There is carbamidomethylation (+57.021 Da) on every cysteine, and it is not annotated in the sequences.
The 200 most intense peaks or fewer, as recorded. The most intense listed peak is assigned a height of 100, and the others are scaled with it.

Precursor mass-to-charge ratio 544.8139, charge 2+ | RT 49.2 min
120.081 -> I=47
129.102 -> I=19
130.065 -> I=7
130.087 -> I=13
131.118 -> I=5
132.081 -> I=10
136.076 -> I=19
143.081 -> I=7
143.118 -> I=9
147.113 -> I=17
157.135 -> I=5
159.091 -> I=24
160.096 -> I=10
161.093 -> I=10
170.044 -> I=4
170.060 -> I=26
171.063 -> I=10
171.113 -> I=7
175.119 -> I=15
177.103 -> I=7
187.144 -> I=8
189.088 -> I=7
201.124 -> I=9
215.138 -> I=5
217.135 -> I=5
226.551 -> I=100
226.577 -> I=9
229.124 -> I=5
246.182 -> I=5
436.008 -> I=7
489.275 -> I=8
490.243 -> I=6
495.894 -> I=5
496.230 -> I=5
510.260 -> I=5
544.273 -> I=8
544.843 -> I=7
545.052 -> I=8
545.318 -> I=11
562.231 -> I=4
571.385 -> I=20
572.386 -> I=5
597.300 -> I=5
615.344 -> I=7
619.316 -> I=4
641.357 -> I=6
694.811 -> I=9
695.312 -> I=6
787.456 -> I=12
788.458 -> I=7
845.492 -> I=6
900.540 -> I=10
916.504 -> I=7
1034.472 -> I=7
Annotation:
129.102	y1-H2O
130.087	y1-NH3
147.113	y1
161.093	a2
189.088	b2
571.385	y5
572.386	y5 M+1
787.456	y7
788.458	y7 M+1
900.540	y8
Call: STLTDPTLLK - probable, 90%
Formula: C48H85N11O17 | Matched intensity: 20% | Cleavages seen: 4 of 9 | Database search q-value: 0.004

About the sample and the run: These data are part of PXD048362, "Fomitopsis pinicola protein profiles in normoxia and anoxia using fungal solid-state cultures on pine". The sample originates from Fomitopsis pinicola. Digestion was done with trypsin. For these measurements the instrument was Orbitrap Exploris 480.